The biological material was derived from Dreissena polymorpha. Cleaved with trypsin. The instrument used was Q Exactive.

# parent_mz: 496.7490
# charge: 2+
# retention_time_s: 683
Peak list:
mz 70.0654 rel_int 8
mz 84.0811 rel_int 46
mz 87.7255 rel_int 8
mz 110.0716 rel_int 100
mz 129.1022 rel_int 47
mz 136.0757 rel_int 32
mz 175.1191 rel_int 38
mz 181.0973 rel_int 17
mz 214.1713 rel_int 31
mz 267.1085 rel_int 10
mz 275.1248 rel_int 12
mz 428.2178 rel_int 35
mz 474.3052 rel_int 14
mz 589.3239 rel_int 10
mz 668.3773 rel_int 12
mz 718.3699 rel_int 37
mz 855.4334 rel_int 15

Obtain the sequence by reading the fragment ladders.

The precursor at m/z 496.7490, charge 2+, has a neutral mass of 991.483 Da.

y ions: C-terminus first, starting mass water plus a proton (19.018):
y1 175.1191: +156.1013 = R
y(n) 474.3052: +299.1861 = unidentified residues
y(n) 589.3239: +115.0187 = D
y(n) 718.3699: +129.0460 = E
y(n) 855.4334: +137.0635 = H
MH+ minus the last y ion: 137.06 = H

So far the sequence reads HHED(299.1861 Da)R, with masses in place of the unread parts.

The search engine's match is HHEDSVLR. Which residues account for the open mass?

299.1861 Da is SVL, whose residues add up to 299.185.
The peptide's calculated mass is 991.484 Da.

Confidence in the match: high, 99%
Annotated peaks: imm H (110.0716), y_1 (175.1191), internal HE (267.1085), b_2 (275.1248), y_7 2+ (428.2178), y_4 (474.3052), y_5 (589.3239), y_6 (718.3699), y_7 (855.4334)